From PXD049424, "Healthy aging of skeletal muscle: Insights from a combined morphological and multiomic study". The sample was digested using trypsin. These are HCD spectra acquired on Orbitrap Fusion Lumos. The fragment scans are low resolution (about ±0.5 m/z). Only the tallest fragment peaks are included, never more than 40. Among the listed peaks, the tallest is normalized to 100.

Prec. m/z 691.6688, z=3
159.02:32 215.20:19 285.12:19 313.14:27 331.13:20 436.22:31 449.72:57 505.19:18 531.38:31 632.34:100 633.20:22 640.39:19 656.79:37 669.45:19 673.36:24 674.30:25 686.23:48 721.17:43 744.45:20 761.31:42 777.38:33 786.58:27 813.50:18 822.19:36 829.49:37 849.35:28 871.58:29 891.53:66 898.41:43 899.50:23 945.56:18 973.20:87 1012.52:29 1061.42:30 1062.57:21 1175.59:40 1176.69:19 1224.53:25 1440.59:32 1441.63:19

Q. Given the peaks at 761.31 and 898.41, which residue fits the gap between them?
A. The gap equals 137.10 and corresponds to histidine (H), which has a residue mass of 137.06.

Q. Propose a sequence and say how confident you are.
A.
- KYDLLCLYYHEPVSSDK	99%

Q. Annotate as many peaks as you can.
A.
ion	m/z
y4	436.22
y6 +PV	632.34
y7 +E	761.31
y8 +H	898.41
y8²⁺	449.72
y9 +Y	1061.42
y9²⁺	531.38
y10 +Y	1224.53
y11²⁺ +L	669.45
y12 +C	1440.59
y13²⁺ +L	777.38
y15²⁺ +DL	891.53
y16²⁺ +Y	973.20
b7	849.35
b8 +Y	1012.52
b9 +Y	1175.59
b10²⁺ +H	656.79
y3-H2O	331.13
y12²⁺ or b11²⁺	721.17
y6 isotope	633.20
y8 isotope	899.50
y9 isotope	1062.57
b9 isotope	1176.69